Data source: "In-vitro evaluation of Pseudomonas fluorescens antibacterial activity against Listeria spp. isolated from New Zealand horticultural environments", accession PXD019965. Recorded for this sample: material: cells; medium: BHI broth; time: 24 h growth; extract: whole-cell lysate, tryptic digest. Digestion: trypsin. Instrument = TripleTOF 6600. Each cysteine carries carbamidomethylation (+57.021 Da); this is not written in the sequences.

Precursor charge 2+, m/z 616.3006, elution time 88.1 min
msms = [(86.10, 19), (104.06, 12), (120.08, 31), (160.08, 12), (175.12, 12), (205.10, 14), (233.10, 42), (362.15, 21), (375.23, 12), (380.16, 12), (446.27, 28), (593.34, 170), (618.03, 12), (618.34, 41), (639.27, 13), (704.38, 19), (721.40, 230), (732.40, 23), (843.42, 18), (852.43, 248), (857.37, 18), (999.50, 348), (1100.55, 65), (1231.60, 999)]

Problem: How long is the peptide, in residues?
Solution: A total of 10 residues.

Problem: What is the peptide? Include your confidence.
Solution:
  MTFMQFASLR (0.99)

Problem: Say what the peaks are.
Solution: Imm-L/I 86.10; Imm-F 120.08; y1 175.12; a2 205.10; b2 233.10; b3-H2O 362.15; y3 375.23; b3 380.16; y4 446.27; y5 593.34; b5 639.27; y6-NH3 704.38; y6 721.40; y7 852.43; b7 857.37; y8 999.50; y9 1100.55; precursor 1231.60

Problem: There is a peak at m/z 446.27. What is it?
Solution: The peak at m/z 446.27 belongs to y4, i.e. the last 4 residues (ASLR), charge 1+.

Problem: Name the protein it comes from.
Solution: aminomethyltransferase (DL347_15345, A0A7Z6MW82), residues 170 to 179 (shared; other genes: 3).

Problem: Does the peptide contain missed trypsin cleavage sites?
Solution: Missed sites: 0.